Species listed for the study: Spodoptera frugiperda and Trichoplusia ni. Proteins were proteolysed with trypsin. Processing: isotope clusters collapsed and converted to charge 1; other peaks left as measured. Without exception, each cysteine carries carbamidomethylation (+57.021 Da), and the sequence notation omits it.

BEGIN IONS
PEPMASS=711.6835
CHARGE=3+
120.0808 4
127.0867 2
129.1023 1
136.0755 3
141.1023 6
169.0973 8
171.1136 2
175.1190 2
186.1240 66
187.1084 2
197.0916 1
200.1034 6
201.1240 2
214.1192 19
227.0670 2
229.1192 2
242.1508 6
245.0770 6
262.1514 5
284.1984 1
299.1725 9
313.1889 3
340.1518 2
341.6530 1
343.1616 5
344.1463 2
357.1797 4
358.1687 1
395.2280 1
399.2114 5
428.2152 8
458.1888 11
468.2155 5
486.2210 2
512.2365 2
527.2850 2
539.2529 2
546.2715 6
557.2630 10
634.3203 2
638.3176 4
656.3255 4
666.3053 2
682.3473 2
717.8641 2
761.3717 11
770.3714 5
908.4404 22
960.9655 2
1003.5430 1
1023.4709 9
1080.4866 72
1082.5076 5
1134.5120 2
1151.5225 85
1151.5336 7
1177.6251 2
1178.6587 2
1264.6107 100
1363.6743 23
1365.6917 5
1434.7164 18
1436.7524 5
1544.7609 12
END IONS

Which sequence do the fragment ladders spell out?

Precursor record: m/z 711.6835 | charge 3+ | neutral mass 2132.029 Da.

Here is the y series, read from the C-terminus and starting from water plus a proton (19.018):
y1 175.1190: +156.1012 = R
y2 262.1514: +87.0324 = S
y3 399.2114: +137.0600 = H
y 761.3717: +362.1603 = a gap that this step does not resolve
y 908.4404: +147.0687 = F
y 1023.4709: +115.0305 = D
y 1080.4866: +57.0157 = G
y 1151.5225: +71.0359 = A
y 1264.6107: +113.0882 = L/I
y 1363.6743: +99.0636 = V
y 1434.7164: +71.0421 = A
Final y -> MH+: 698.32 = a gap that this step does not resolve

The b-ion series, read from the N-terminus, with a start of 1.007 (one proton):
b2 214.1192: +213.1119 = tentatively G + R, or N + V, order unknown
b3 343.1616: +129.0424 = E
b4 458.1888: +115.0272 = D
b 770.3714: +312.1826 = maybe R + R

Between the cleavages of b 458.1888 and y 1434.7164, by the precursor mass: 241.14 = tentatively L/I + Q, order unknown

Result: (213.1119 Da)ED(241.14 Da)AVLAGDF(362.1603 Da)HSR, incomplete where a mass is shown. I and L are not distinguished.

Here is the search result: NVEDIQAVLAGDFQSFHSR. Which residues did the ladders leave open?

NV weighs 213.111, for the gap of 213.1119.
IQ weighs 241.143, for the gap of 241.14.
QSF weighs 362.159, for the gap of 362.1603.
Its calculated mass is 2132.029 Da, and the precursor gives 2132.029.

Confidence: confident
Identified fragments:
| m/z | ion |
|---|---|
| 1264.6107 | y11 |
| 1151.5225 | y10 |
| 1080.4866 | y9 |
| 186.1240 | a2 |
| 1363.6743 | y12 |
| 908.4404 | y7 |
| 214.1192 | b2 |
| 1434.7164 | y13 |
| 1544.7609 | y14-H2O |
| 458.1888 | b4 |
| 761.3717 | y6 |
| 1023.4709 | y8 |
| 299.1725 | int. QAV |
| 428.2152 | int. DIQA |
| 200.1034 | int. QA |
| 245.0770 | int. ED |
| 242.1508 | int. IQ |
| 262.1514 | y2 |
| 399.2114 | y3 |
| 770.3714 | b7 |
| 343.1616 | b3 |
| 357.1797 | int. DIQ |
| 120.0808 | imm. F |
| 313.1889 | int. IQA |
| 171.1136 | int. AV |
| 229.1192 | int. VE |
| 717.8641 | y13 2+ |
| 344.1463 | int. VED |
| 201.1240 | int. VE-CO |
| 682.3473 | y12 2+ |
| 486.2210 | int. EDIQ |
| 1134.5120 | y10-NH3 |
| 512.2365 | y8 2+ |
| 175.1190 | y1 |
| 227.0670 | int. ED-H2O |
| 197.0916 | b2-NH3 |
| 284.1984 | int. AVL |